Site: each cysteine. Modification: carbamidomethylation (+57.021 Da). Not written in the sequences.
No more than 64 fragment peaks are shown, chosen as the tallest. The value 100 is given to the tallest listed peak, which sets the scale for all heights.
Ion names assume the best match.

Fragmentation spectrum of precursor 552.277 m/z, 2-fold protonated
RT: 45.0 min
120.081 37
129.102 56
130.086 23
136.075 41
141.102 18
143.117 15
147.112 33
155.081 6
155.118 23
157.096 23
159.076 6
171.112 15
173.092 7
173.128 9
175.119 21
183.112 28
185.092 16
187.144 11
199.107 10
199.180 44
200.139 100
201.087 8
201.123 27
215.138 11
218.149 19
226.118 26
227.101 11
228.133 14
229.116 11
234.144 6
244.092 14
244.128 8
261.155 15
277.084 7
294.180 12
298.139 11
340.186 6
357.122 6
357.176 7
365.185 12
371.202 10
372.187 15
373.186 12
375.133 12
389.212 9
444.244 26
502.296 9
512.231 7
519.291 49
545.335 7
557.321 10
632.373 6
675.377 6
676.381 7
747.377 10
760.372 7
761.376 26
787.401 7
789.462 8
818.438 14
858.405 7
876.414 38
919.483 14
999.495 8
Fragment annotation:
147.112 y1 +K
261.155 y2 +N
389.212 y3 +Q
502.296 y4 +L
747.377 y6 +NM
876.414 y7 +E
228.133 b2 +NI
357.176 b3 +E
129.102 y1-H2O
130.086 y1-NH3
244.128 y2-NH3
371.202 y3-H2O
372.187 y3-NH3
858.405 y7-H2O
200.139 a2
357.122 internal ENM-H2O
373.186 internal MLQ
375.133 internal ENM
First choice: NIENMLQNK - 0.99
Chemical formula: C45H78N14O16S; Theoretical neutral mass: 1102.5441 Da; Explained intensity: 35%; Residues whose order the peaks leave open: N1-I2, N4-M5

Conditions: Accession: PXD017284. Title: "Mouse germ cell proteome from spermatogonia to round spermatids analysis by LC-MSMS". Sample species: Mus musculus. Conditions of this sample: material: male germ cells; fraction: fraction 2. Protein digestion was performed with trypsin. Fragmentation: HCD; instrument: Q Exactive HF.